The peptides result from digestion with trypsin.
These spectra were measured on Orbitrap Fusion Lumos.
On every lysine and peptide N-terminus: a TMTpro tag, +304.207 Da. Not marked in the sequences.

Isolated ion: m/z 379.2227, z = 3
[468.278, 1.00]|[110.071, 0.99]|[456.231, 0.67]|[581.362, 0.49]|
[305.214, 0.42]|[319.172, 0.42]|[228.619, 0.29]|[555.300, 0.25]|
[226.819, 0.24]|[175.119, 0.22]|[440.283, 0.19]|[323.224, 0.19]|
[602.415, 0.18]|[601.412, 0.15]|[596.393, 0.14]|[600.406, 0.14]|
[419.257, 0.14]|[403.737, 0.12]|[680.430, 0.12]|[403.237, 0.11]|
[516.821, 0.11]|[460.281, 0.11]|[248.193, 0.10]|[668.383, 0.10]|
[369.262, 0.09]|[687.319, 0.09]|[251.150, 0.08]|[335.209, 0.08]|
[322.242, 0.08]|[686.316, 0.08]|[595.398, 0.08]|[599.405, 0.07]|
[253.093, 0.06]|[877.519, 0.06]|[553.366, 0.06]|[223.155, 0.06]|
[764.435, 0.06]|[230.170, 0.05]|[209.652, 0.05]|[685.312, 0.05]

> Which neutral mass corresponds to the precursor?
A neutral mass of 1134.646 Da follows from (m/z − 1.00728) × 3.

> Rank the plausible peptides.
YIVHGSR
Match confidence: 95%
Other contenders: none

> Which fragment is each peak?
175.119	y1
319.172	y3
456.231	y4
228.619	y4++
555.300	y5
668.383	y6
468.278	b1
581.362	b2
680.430	b3
440.283	a1
553.366	a2
110.071	imm H
305.214	tag ion